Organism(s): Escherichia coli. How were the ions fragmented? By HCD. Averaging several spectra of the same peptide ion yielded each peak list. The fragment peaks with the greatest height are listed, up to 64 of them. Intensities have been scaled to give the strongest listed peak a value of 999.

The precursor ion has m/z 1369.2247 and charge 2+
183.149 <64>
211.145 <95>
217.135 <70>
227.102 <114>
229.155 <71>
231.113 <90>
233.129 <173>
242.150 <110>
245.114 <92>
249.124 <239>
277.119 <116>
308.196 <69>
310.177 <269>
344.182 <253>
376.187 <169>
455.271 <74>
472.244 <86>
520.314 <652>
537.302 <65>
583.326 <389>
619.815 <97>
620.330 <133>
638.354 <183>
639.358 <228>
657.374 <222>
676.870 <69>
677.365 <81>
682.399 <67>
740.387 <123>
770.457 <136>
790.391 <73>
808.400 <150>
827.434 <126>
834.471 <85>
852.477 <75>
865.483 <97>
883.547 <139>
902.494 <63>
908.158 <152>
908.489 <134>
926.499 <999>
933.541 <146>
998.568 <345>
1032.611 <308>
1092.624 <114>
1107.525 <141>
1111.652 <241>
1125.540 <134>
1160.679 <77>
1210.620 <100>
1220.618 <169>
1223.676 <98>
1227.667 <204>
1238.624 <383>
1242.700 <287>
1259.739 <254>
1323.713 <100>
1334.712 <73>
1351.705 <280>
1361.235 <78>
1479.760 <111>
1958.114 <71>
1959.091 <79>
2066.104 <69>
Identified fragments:
m/z 310.18: y2
m/z 520.31: y4
m/z 657.37: y5
m/z 770.46: y6
m/z 883.55: y7
m/z 998.57: y8
m/z 1111.65: y9
m/z 277.12: b2
m/z 808.40: b6
m/z 1125.54: b9
m/z 1238.62: b10
m/z 1351.71: b11
m/z 1479.76: b12
m/z 740.39: b12++
m/z 908.49: y15-NH3++
m/z 790.39: b6-H2O
m/z 1107.53: b9-H2O
m/z 1220.62: b10-H2O
m/z 249.12: a2
m/z 1210.62: a10
m/z 1323.71: a11
m/z 376.19: int(FDL)
Peptide call: EFFDLRPYGLIQM(ox)LDLLHPIYK
Estimated probability: 99%
Modifications: oxidation on M13; Molecular formula: C131H197N29O33S; Calculated monoisotopic mass: 2736.4349 Da; Intensity explained: 42%; Backbone bonds with an ion: 13 of 21; Source protein: S-adenosylmethionine synthase (metK, P0A817); Residues: 332-353